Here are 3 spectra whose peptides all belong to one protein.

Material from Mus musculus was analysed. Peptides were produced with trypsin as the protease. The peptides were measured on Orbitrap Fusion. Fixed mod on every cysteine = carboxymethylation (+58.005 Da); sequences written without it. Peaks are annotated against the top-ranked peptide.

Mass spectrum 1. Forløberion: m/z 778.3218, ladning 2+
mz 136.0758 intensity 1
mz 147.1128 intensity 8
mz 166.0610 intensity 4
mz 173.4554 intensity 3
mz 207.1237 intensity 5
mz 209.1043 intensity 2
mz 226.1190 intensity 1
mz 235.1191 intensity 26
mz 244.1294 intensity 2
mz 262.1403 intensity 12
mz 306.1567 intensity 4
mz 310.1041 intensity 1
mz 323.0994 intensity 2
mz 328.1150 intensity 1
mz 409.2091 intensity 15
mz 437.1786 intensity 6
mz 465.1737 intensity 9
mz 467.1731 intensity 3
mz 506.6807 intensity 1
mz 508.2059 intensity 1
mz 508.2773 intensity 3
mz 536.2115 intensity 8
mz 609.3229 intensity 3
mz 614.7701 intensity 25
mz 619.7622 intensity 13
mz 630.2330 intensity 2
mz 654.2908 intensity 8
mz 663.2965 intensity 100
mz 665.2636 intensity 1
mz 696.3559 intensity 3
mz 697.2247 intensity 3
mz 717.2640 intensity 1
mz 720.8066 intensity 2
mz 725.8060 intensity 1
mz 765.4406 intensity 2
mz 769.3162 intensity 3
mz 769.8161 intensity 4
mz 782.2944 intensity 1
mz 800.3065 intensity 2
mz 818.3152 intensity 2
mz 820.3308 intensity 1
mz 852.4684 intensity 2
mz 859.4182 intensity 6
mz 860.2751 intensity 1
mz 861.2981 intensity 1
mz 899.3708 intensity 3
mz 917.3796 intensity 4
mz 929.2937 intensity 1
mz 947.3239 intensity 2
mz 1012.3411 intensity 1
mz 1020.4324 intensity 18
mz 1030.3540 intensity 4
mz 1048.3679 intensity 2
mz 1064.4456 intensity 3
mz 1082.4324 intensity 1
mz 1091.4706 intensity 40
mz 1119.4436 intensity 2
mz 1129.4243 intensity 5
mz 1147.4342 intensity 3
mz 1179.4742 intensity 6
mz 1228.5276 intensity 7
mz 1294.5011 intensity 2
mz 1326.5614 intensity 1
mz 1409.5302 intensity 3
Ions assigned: [(663.2965, "y11²⁺"), (1091.4706, "y9"), (235.1191, "PH internal"), (614.7701, "y10²⁺"), (1020.4324, "y8"), (409.2091, "y3"), (262.1403, "y2"), (465.1737, "b4"), (147.1128, "y1"), (654.2908, "y11-H2O²⁺"), (536.2115, "b5"), (1228.5276, "y10"), (437.1786, "a4"), (859.4182, "y7"), (1129.4243, "b10-H2O"), (207.1237, "PH-CO internal"), (769.8161, "parent-NH3²⁺"), (306.1567, "PHA internal"), (1030.3540, "b9-H2O"), (697.2247, "b6"), (508.2773, "y4"), (696.3559, "y6"), (1147.4342, "b10"), (609.3229, "y5"), (769.3162, "parent-H2O²⁺"), (1409.5302, "b12"), (467.1731, "PHAC internal"), (720.8066, "y12²⁺"), (1048.3679, "b9"), (630.2330, "PHACY internal"), (1294.5011, "b11"), (947.3239, "b8"), (209.1043, "HA internal"), (244.1294, "y2-H2O"), (1119.4436, "a10"), (136.0758, "Y immonium"), (310.1041, "b3-H2O"), (717.2640, "PHACYS internal"), (328.1150, "b3")]
Sequence: DDPHACYSTVFDK
Est. probability: 99%

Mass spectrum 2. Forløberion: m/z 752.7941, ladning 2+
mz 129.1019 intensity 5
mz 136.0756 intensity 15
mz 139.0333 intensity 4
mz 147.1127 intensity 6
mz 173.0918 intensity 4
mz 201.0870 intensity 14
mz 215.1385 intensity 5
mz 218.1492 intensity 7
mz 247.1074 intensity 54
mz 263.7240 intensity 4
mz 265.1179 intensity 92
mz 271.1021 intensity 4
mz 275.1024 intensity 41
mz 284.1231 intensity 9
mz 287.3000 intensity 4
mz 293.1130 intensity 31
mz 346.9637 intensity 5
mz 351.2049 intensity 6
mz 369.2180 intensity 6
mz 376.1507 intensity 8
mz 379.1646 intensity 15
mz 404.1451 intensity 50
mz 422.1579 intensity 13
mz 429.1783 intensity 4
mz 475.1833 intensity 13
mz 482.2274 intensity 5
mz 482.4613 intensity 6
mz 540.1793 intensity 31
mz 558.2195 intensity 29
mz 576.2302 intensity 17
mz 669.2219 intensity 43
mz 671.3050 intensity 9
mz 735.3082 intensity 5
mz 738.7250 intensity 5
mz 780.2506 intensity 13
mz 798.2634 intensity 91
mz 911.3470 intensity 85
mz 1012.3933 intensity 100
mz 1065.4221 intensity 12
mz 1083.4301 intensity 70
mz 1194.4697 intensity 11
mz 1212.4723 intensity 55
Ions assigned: [(1012.3933, "y8"), (265.1179, "a2"), (798.2634, "y6"), (911.3470, "y7"), (1083.4301, "y9"), (1212.4723, "y10"), (404.1451, "b3-H2O"), (669.2219, "y5"), (275.1024, "b2-H2O"), (293.1130, "b2"), (540.1793, "y4"), (576.2302, "b5-H2O"), (136.0756, "Y immonium"), (379.1646, "y3"), (201.0870, "EA internal"), (780.2506, "y6-H2O"), (422.1579, "b3"), (475.1833, "b4-H2O"), (1065.4221, "y9-H2O"), (1194.4697, "y10-H2O"), (218.1492, "y2"), (147.1127, "y1"), (129.1019, "y1-H2O"), (215.1385, "TL internal"), (173.0918, "AT internal")]
Sequence: EYEATLEECCAK
Est. probability: 99%

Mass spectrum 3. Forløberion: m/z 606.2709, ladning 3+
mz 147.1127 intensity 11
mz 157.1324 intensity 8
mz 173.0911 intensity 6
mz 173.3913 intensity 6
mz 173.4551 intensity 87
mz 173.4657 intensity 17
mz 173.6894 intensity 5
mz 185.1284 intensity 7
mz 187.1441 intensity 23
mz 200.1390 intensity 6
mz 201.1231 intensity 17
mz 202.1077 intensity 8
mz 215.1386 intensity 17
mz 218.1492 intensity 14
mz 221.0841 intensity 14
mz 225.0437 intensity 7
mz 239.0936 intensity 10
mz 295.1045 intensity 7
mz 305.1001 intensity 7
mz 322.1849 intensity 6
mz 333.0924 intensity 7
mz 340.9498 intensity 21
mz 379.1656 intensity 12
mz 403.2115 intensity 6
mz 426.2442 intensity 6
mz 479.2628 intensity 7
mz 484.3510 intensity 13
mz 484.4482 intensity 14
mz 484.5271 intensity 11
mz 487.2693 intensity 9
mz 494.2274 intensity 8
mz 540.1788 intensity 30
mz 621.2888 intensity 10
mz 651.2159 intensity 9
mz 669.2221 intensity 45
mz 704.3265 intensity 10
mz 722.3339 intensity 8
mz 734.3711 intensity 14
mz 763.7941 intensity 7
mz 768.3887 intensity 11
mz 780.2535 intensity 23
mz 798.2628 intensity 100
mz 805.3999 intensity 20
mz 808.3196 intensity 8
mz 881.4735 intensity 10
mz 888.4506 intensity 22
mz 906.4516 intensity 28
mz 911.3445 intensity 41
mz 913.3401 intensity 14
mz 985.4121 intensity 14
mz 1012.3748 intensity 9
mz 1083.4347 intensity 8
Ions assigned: [(798.2628, "y6"), (669.2221, "y5"), (911.3445, "y7"), (540.1788, "y4"), (906.4516, "b8"), (187.1441, "TL-CO internal"), (780.2535, "y6-H2O"), (888.4506, "b8-H2O"), (805.3999, "b7"), (201.1231, "y2-NH3"), (215.1386, "TL internal"), (734.3711, "b6"), (218.1492, "y2"), (379.1656, "y3"), (147.1127, "y1"), (651.2159, "y5-H2O"), (808.3196, "y13-NH3²⁺"), (157.1324, "a2"), (1083.4347, "y9"), (185.1284, "b2"), (403.2115, "b7²⁺"), (200.1390, "y2-H2O"), (173.0911, "AT internal")]
Sequence: LAKEYEATLEECCAK
Est. probability: 99%

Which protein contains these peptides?
Albumin (ALB, P02769, Bos taurus).

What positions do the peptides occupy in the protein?
LAKEYEATLEECCAK (372-386), EYEATLEECCAK (375-386), DDPHACYSTVFDK (387-399).

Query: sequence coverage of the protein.
Coverage by residue: 28 of 607 (5%).